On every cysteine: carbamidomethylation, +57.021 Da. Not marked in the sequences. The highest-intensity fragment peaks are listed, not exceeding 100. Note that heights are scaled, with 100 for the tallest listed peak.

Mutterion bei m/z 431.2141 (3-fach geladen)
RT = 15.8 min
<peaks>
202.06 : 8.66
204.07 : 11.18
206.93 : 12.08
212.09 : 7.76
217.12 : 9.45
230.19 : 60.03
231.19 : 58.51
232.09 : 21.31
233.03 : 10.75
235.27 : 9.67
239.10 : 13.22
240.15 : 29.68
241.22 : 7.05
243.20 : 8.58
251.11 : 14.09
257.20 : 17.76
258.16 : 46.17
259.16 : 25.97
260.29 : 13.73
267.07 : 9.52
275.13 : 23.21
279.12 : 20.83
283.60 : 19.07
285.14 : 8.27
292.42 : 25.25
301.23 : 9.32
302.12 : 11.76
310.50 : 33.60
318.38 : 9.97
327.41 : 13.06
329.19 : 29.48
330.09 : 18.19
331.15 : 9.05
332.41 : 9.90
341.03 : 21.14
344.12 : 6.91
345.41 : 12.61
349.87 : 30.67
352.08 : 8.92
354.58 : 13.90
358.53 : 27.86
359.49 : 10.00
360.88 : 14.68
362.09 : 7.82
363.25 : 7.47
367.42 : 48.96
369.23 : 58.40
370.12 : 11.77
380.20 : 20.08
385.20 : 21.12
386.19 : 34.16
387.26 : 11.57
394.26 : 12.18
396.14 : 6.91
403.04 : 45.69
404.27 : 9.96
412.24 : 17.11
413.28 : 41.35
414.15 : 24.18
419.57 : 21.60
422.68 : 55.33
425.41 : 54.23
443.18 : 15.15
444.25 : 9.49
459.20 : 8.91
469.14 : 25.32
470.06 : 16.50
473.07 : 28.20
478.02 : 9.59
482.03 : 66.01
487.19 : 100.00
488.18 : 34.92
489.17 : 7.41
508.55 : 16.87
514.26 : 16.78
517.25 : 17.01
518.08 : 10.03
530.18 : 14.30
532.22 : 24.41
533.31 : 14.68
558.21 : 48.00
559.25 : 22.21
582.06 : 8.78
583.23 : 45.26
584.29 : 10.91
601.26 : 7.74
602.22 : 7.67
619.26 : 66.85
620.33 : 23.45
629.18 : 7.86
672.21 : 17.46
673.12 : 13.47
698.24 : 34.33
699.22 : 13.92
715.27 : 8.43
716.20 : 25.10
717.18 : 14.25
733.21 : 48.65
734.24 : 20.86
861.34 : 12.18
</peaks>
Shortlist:
* [Gln->pyro-Glu]-QFATGANSEQKK, 0.99
Calculated mass: 1290.6204 Da
Intensity explained: 22%
Bonds covered: 7 of 11
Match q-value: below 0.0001
Protein: 5-methyltetrahydropteroyltriglutamate--homocysteine methyltransferase (metE, P80877)
Location: 387-398
Precursor neutral mass: 1290.620 Da
Order not fixed by the main ion series: Q1-F2, G5-A6, E9-Q10
Interpreted peaks: y2 = 275.13 | y4 = 532.22 | y5 = 619.26 | y6 = 733.21 | y6(2+) = 367.42 | y8 = 861.34 | y9(2+) = 482.03 | y10(2+) = 517.25 | y5-H2O = 601.26 | a3 = 302.12 | y3 or y7(2+) = 403.04 | parent-H2O(3+) = 425.41 | y5+i = 620.33 | y6+i = 734.24

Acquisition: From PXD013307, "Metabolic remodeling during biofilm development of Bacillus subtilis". organism=Bacillus subtilis subsp. subtilis NCIB 3610 = ATCC 6051 = DSM 10. The proteins had been digested by trypsin. Fragmentation type: HCD. Expect fragment mass errors of up to 0.5 m/z.